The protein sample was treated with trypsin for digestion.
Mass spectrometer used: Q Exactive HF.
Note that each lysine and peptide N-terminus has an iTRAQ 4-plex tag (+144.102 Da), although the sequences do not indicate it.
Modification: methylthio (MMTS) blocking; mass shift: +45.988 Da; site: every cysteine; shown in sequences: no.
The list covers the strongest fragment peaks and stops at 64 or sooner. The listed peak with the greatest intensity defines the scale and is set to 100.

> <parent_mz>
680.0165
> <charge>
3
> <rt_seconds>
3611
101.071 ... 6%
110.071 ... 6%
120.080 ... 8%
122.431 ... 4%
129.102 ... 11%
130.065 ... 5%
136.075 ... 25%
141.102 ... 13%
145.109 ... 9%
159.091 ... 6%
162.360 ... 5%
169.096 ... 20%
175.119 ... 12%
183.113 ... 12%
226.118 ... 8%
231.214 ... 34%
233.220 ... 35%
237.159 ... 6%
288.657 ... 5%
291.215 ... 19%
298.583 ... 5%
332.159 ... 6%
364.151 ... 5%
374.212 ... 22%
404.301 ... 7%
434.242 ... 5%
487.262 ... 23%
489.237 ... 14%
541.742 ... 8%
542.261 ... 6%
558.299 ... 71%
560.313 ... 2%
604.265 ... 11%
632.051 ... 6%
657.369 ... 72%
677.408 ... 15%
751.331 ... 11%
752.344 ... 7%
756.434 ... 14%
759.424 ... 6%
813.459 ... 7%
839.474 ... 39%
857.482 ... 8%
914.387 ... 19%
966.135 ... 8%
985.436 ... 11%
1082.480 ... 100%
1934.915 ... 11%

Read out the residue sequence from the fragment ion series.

Precursor m/z 680.0165 at 3+ works out to 2037.028 Da neutral mass.

y series from the C-terminal end, starting value H2O + H+ (19.018):
y1 175.119: +156.101 = R
y3 374.212: +199.093 = maybe A + Q; order not shown
y4 489.237: +115.025 = D
y5 604.265: +115.028 = a gap consistent with D
y6 751.331: +147.066 = F
y7 914.387: +163.056 = Y
y8 985.436: +71.049 = A
y9 1082.480: +97.044 = P
Delta mass, final y ion to intact peptide (MH+): 955.55 = a gap, not read here

b series from the N-terminal end, starting value H+ (1.007):
b(n) 487.262: +486.255 = a gap, not read here
b(n) 558.299: +71.037 = A
b(n) 657.369: +99.070 = V
b(n) 756.434: +99.065 = V
b(n) 857.482: +101.048 = T

Given the precursor mass, the b ion at 857.482 and the y ion at 1082.480 break bonds that are 99.08 apart: V

So far the sequence reads {486.255}AVVTVPAYF{115.028}D{199.093}R, with masses in place of the unread parts.

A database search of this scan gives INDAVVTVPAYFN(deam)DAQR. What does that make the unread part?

(itraq4)-IND weighs 486.256, for the gap of 486.255.
N(deam) weighs 115.027, for the gap of 115.028.
AQ weighs 199.096, for the gap of 199.093.
Whole peptide: calculated 2037.029 Da, measured 2037.028.

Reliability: confident, 99%
Fragment ions: 101.071 immonium Q | 120.080 immonium F | 136.075 immonium Y | 141.102 int. PA-28 | 145.109 whole tag | 169.096 int. PA | 175.119 y1 | 332.159 int. PAY | 374.212 y3 | 487.262 b3 | 489.237 y4 | 541.742 y9^2+ | 558.299 b4 | 604.265 y5 | 657.369 b5 | 751.331 y6 | 756.434 b6 | 839.474 b7-18 | 857.482 b7 | 914.387 y7 | 985.436 y8 | 1082.480 y9